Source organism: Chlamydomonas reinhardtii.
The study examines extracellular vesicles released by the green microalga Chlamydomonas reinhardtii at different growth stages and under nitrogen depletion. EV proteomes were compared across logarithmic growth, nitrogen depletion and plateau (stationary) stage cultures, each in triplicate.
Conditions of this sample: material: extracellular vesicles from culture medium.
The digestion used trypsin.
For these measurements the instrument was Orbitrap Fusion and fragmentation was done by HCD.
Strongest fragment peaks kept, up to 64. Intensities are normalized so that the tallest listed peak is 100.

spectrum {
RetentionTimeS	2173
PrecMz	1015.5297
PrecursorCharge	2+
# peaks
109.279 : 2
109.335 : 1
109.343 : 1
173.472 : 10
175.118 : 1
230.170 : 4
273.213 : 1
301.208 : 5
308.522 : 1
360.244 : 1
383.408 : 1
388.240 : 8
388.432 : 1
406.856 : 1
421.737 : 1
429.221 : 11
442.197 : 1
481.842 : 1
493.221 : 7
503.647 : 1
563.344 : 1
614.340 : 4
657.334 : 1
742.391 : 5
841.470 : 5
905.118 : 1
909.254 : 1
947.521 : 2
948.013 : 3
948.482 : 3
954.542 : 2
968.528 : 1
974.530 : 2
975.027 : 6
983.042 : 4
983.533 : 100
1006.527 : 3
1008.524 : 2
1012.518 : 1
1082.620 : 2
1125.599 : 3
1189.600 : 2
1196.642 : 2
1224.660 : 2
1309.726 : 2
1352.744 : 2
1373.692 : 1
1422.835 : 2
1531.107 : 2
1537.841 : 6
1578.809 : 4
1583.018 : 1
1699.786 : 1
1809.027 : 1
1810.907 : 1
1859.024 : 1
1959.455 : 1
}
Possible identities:
1. [TMT6plex]-ASPEQVLQNLLDGNM[Oxidation]R, very strong, 99%
Mods: a TMT 6/10/11-plex tag on the N-terminus and oxidation on M15 | Molecular formula: C82[13C]4H145N24[15N]O29S | Calculated monoisotopic mass: 2029.0465 Da | Precursor error: -0.8 ppm | Cleavages seen: 12 of 15 | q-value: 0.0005 | Protein match: Carbonic anhydrase (Cah6, Q6S7R9) | Position in protein: 56-71 | Organism: Chlamydomonas reinhardtii | Order not shown by the fragments: P3-E4, G13-M15
Explained peaks: [(983.533, "precursor-CH4SO++"), (429.221, "y4-CH4SO"), (388.240, "b2"), (493.221, "y4"), (1537.841, "b12"), (301.208, "b1"), (742.391, "b5"), (841.470, "b6"), (230.170, "cleaved tag"), (614.340, "b4"), (1125.599, "y10-CH4SO"), (1006.527, "precursor-H2O++"), (954.542, "b7"), (1422.835, "b11"), (1082.620, "b8"), (1309.726, "b10"), (1189.600, "y10"), (1196.642, "b9"), (1012.518, "y9-CH4SO"), (273.213, "a1"), (175.118, "y1"), (360.244, "a2"), (657.334, "y6-CH4SO"), (442.197, "internal SPEQ")]